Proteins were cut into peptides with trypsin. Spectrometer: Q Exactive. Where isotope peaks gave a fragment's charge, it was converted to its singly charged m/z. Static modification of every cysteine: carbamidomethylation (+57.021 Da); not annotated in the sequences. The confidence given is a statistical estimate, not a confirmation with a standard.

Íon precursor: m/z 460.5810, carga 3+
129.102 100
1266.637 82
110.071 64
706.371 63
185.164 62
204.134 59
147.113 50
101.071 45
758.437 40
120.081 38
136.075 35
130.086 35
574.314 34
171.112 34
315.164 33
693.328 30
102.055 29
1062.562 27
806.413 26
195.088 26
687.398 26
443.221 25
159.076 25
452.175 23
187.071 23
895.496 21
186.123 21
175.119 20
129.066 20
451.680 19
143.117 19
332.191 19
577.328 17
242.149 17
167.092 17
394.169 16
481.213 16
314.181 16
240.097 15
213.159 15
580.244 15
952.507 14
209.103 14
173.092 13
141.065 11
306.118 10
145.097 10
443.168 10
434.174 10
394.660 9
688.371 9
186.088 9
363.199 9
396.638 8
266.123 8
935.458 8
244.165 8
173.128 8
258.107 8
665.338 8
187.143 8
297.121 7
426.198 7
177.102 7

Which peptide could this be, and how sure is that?
LGEQGHALIEQGK
Assignment confidence: very strong, 99%
Other candidates: none in contention

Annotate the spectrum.
101.071 Q immonium
102.055 E immonium
110.071 H immonium
129.102 y1-H2O
130.086 y1-NH3
143.117 a2
147.113 y1
159.076 internal-GE-CO
167.092 internal-GH-CO
171.112 b2
186.088 internal-QG
186.123 y2-H2O
187.071 internal-GE
195.088 internal-GH
204.134 y2
209.103 internal-HA
240.097 internal-EQ-H2O
258.107 internal-EQ
266.123 internal-GHA
314.181 y3-H2O
315.164 y3-NH3
332.191 y3
443.221 y4-H2O
574.314 y5
687.398 y6
693.328 b7
758.437 y7
806.413 b8
895.496 y8
952.507 y9
1062.562 y10-H2O
1266.637 y12